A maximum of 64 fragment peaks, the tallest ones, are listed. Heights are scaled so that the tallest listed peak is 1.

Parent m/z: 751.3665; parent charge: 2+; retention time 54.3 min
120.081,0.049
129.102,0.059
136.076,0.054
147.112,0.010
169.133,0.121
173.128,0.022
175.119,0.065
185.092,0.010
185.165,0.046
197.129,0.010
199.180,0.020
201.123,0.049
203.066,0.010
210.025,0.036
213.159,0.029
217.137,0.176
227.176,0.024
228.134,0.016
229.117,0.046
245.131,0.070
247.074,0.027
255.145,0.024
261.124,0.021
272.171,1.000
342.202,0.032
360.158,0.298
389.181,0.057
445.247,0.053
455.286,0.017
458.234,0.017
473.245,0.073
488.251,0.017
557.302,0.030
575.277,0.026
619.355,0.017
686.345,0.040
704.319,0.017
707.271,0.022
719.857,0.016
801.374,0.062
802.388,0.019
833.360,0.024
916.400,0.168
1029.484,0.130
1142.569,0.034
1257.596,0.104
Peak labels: 175.119 y1 +R, 272.171 y2 +P, 458.234 y4 +AD, 557.302 y5 +V, 686.345 y6 +E, 801.374 y7 +D, 916.400 y8 +D, 1029.484 y9 +L, 1142.569 y10 +L, 1257.596 y11 +D, 245.131 b2 +IM, 360.158 b3 +D, 473.245 b4 +L, 255.145 y2-NH3, 217.137 a2, 445.247 a4, 199.180 int LL-CO, 201.123 int DL-CO, 227.176 int LL, 229.117 int DL, 247.074 int MD, 342.202 int DLL
Top candidate: IMDLLDDEVADPR
Chance of being right: 99%
Molecular formula: C63H104N16O24S
Mass error: +3.6 ppm
Backbone bonds with an ion: 10 of 12
Precursor neutral mass: 1500.718 Da

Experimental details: The proteins had been digested by trypsin. Fragmentation: HCD.